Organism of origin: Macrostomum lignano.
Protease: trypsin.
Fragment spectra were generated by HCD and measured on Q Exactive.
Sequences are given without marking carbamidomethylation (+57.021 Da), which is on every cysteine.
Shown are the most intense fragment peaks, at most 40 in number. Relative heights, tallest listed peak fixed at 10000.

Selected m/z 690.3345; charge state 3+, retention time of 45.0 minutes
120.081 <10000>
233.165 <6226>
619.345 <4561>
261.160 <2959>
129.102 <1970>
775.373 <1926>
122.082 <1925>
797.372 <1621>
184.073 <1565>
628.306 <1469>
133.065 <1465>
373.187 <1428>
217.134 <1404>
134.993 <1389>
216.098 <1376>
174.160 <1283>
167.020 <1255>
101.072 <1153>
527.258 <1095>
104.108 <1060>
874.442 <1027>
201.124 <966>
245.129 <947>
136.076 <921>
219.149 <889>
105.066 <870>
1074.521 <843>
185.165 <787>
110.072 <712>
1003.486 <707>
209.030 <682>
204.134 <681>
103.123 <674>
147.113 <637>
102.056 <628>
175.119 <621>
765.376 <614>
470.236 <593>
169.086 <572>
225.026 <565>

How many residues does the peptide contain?
The peptide has 18 residues.

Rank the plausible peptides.
FLSQPFQM[+15.9949]AEVFTGHEGK 99%

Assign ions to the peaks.
ion	m/z
Imm-Q	101.072
Imm-E	102.056
Imm-H	110.072
Imm-F	120.081
y1-H2O	129.102
y1	147.113
internal LS	201.124
y2	204.134
internal SQ	216.098
internal PF-CO	217.134
a2	233.165
internal PF	245.129
b2	261.160
internal QPF	373.187
y4	470.236
y5	527.258
y6	628.306
y14-CH4SO²⁺	765.376
y7	775.373
y14²⁺	797.372
y8	874.442
y9	1003.486
y10	1074.521

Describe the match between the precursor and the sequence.
A theoretical m/z of 690.3314 puts the error at +4.5 ppm.